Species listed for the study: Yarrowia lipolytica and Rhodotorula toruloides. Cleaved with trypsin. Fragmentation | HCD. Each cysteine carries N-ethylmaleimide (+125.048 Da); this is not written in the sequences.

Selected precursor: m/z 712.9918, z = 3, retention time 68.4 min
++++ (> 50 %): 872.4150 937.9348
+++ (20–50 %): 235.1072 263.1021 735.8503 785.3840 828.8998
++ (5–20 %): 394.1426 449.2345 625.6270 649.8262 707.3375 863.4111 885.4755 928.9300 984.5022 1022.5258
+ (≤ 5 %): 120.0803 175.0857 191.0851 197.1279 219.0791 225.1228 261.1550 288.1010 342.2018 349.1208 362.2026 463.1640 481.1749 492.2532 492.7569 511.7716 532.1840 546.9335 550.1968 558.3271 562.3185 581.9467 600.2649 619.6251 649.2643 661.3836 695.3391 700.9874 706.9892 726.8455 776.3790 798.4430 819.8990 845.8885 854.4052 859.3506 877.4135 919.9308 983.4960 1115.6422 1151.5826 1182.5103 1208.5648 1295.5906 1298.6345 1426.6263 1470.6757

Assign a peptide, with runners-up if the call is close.
DFMSSVGDFEHSHVLSTGGK
ID confidence: 0.99

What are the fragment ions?
261.16: y3, 362.20: y4, 449.23: y5, 225.12: y5²⁺, 562.32: y6, 661.38: y7, 798.44: y8, 885.48: y9, 1022.53: y10, 511.77: y10²⁺, 1151.58: y11, 1298.63: y12, 649.83: y12²⁺, 707.34: y13²⁺, 735.85: y14²⁺, 785.38: y15²⁺, 828.90: y16²⁺, 872.42: y17²⁺, 581.95: y17³⁺, 937.93: y18²⁺, 625.63: y18³⁺, 263.10: b2, 394.14: b3, 481.17: b4, 726.85: y14-H2O²⁺, 776.38: y15-H2O²⁺, 819.90: y16-H2O²⁺, 863.41: y17-H2O²⁺, 928.93: y18-H2O²⁺, 463.16: b4-H2O, 550.20: b5-H2O, 649.26: b6-H2O, 235.11: a2, 706.99: prec-H2O³⁺, 191.09: internal MS-CO, 219.08: internal MS, 120.08: F immonium